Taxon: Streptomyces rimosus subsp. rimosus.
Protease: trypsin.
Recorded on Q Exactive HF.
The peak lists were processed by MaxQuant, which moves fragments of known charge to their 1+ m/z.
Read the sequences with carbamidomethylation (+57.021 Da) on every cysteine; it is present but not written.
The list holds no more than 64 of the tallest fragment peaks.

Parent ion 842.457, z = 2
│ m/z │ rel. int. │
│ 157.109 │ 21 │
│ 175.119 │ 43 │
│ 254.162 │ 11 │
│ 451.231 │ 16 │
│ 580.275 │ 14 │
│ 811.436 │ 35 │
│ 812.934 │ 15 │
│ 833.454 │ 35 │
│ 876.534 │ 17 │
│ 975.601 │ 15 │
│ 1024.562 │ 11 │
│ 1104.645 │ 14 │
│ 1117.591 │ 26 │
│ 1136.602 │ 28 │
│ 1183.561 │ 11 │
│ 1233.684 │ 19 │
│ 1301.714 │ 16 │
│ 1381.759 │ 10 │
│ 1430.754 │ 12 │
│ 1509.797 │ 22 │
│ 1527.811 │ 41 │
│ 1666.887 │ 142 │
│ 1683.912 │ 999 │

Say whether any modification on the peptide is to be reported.
No.

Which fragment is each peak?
{"y1": 175.119, "y3": 451.231, "y4": 580.275, "y9": 1117.591, "y11": 1301.714, "y12": 1430.754, "y13": 1527.811, "b2": 254.162, "b8": 876.534, "b9": 975.601, "b10": 1104.645, "b11": 1233.684, "b13": 1509.797, "y1-H2O": 157.109, "precursor-H2O^2": 833.454, "precursor": 1683.912}

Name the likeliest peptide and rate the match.
RPEALPVLVEEFER
Probability correct: 99%

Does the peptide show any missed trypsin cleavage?
Missed cleavages: none.